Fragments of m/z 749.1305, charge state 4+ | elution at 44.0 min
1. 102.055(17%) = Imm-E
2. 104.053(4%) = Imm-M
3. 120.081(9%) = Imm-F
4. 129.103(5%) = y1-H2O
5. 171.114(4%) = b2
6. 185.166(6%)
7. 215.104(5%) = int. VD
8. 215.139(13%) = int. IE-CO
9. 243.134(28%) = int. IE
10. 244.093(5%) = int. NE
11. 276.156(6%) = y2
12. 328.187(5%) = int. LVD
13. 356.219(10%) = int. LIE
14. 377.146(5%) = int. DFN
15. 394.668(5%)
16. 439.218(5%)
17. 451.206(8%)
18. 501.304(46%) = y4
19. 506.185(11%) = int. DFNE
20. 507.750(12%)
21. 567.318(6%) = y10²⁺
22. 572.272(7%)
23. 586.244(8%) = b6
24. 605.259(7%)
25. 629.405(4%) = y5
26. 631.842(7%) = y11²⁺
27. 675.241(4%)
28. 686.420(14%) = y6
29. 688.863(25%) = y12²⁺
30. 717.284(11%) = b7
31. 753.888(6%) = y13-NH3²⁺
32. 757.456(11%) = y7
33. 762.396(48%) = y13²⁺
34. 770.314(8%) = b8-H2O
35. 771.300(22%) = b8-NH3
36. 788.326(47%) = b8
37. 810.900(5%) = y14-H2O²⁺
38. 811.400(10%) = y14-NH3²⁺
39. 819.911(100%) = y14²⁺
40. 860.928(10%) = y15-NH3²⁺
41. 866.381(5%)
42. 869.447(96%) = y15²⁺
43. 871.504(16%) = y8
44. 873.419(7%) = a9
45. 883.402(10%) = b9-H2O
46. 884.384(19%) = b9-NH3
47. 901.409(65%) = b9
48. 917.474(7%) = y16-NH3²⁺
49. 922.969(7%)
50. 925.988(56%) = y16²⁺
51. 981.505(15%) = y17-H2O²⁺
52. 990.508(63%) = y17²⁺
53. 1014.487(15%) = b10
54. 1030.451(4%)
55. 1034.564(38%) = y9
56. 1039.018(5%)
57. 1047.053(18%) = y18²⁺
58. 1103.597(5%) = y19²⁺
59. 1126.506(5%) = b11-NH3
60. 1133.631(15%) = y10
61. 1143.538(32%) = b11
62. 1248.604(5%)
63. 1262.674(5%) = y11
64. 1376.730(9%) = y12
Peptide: LGDNADMALIELVDFNEVYNAGKPKEK
Est. probability: 0.99
Chemical formula: C132H209N33O44S; Calculated mass: 2992.4852 Da; Share of listed intensity explained: 93%; Bond coverage: 20 of 26; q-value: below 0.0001; Source protein: Large ribosomal subunit protein bL17 (rplQ, F0RF19); Protein's organism: Cellulophaga lytica; Neutral mass: 2992.493 Da; Residues whose order the peaks leave open: L1-G2, D3-D6, P24-K25, E26-K27

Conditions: Species in the dataset: Cellulophaga lytica and Pseudosulfitobacter pseudonitzschiae. Recorded for this sample: material: cells from agar colonies; medium: RMAR agar (1.2% agar). The peptides come from proteins digested with trypsin. Fragmentation: HCD; instrument: Orbitrap Exploris 480.